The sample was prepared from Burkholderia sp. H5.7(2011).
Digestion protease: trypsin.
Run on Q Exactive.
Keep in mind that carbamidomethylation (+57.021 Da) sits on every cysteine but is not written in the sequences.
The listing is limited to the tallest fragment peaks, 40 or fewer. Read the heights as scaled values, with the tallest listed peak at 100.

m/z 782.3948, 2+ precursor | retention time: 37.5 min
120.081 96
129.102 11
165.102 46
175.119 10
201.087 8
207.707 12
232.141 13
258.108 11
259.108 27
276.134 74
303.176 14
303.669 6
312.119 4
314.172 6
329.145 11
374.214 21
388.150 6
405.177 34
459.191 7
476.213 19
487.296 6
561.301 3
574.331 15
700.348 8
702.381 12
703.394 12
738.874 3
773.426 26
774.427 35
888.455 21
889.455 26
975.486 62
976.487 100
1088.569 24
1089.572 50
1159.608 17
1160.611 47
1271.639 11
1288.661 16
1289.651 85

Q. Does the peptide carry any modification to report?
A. The answer is no.

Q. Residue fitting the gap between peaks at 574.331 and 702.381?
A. Gap: 128.050 | Match: glutamine (Q) | Residue mass: 128.059

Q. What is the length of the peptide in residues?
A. It contains 15 residues.

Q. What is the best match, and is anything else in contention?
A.
* FQEALSDAQSLAAGR: confident

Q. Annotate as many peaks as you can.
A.
120.081	Imm-F
175.119	y1
201.087	int EA
232.141	y2
258.108	int QE
259.108	b2-NH3
276.134	b2
303.176	y3
314.172	int EAL
329.145	int QEA
374.214	y4
388.150	b3-NH3
405.177	b3
459.191	b4-NH3
476.213	b4
487.296	y5
574.331	y6
700.348	y14-NH3++
702.381	y7
773.426	y8
888.455	y9
975.486	y10
1088.569	y11
1159.608	y12
1288.661	y13

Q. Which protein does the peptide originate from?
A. Chaperone protein ClpB (clpB, A0A0J5WX37, Burkholderia cepacia), residues 10 to 24.

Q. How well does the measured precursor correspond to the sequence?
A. The mass error is +3.9 ppm, as the calculated m/z is 782.3917.